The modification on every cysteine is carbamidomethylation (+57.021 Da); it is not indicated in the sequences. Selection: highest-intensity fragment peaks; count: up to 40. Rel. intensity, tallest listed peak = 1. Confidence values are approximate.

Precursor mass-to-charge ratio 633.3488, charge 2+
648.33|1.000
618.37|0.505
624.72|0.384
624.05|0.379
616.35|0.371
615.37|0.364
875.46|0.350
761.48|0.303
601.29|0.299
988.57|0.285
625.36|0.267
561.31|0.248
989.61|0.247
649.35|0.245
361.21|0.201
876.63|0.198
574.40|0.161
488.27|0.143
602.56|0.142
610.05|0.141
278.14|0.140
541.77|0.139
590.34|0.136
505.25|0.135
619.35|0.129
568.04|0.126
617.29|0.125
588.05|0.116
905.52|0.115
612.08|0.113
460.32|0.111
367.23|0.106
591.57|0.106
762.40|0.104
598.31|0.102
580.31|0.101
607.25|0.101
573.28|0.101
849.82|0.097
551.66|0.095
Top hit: YNLNISSISVR [secure, 99%]
Modifications: none | Formula: C55H92N16O18 | Monoisotopic mass: 1264.6776 Da | Error: +4.3 ppm | Source protein: Mucin-1 (MUC1, A0A8C0PE41) | Location: 414-424 | Precursor neutral mass: 1264.683 Da
Identified fragments:
* 648.33 = y6
* 618.37 = b5
* 624.72 = precursor-18^2
* 875.46 = y8
* 761.48 = y7
* 601.29 = b5-17
* 988.57 = y9
* 561.31 = y5
* 649.35 = y6+i
* 361.21 = y3
* 876.63 = y8+i
* 488.27 = b4-17
* 278.14 = b2
* 590.34 = a5
* 505.25 = b4
* 619.35 = b5+i
* 905.52 = b8
* 762.40 = y7+i

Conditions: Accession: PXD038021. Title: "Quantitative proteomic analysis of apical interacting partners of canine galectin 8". Species sampled: Canis lupus familiaris. Conditions of this sample: treatment: GST-galectin 8 pull-down; extract: apical biotinylation and two-step affinity purification. Digestion was done with trypsin. Fragmentation was carried out by CID, with LTQ Orbitrap Elite as the instrument. Fragment masses are of low resolution, good to about 0.5 m/z.